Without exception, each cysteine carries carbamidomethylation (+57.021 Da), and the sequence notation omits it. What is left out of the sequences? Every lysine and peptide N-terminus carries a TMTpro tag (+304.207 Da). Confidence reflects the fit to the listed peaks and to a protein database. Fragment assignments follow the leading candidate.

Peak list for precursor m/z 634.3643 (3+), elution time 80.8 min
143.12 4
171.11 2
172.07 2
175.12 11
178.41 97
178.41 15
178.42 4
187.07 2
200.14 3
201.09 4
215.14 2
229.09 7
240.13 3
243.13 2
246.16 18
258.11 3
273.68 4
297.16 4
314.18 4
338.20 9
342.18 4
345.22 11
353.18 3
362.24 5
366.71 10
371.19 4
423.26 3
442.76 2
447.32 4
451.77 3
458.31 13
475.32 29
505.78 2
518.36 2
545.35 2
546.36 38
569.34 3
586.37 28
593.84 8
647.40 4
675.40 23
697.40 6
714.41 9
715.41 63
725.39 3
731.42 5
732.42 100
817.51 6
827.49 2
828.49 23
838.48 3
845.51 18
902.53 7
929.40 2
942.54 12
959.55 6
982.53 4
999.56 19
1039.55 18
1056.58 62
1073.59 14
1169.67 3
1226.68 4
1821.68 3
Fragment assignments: 175.12 -> y1, 246.16 -> y2, 345.22 -> y3, 458.31 -> y4, 586.37 -> y5, 715.41 -> y6, 828.49 -> y7, 942.54 -> y8, 999.56 -> y9, 1056.58 -> y10, 1169.67 -> y11, 1226.68 -> y12, 362.24 -> b1, 475.32 -> b2, 546.36 -> b3, 675.40 -> b4, 732.42 -> b5, 845.51 -> b6, 902.53 -> b7, 959.55 -> b8, 1073.59 -> b9, 569.34 -> y5-NH3, 697.40 -> y6-H2O, 982.53 -> y9-NH3, 1039.55 -> y10-NH3, 714.41 -> b5-H2O, 827.49 -> b6-H2O, 447.32 -> a2, 518.36 -> a3, 647.40 -> a4, 817.51 -> a6, 143.12 -> GL-CO internal, 171.11 -> GL internal, 172.07 -> GN internal, 187.07 -> EG internal, 201.09 -> AE internal, 215.14 -> IE-CO internal, 229.09 -> GGN internal, 243.13 -> IE internal, 258.11 -> EQ internal, 342.18 -> LGGN internal, 353.18 -> IEQ-H2O internal, 371.19 -> IEQ internal
Candidate: GLAEGLGGNIEQLVAR
Match probability: 0.99
PTMs: only the fixed ones
Elemental formula: C76[13C]7H142N22[15N]2O26
Source protein: Transportin-1 (TNPO1, Q92973)
Residues: 658-673
Precursor neutral mass: 1900.071 Da
Specificity: one end was not made by the enzyme

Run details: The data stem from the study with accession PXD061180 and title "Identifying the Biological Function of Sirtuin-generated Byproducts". The sample material stems from Homo sapiens. Recorded for this sample: strain: HCT116; material: cell lysate; extract: soluble fraction after 48-58 °C heat gradient; multiplexed treatments: water control, O-acetyl-ADP-ribose, ADP-ribose, nicotinamide, NAD, AMP (1 mM each). The protein sample was treated with trypsin for digestion. Measured on Orbitrap Fusion Lumos (HCD).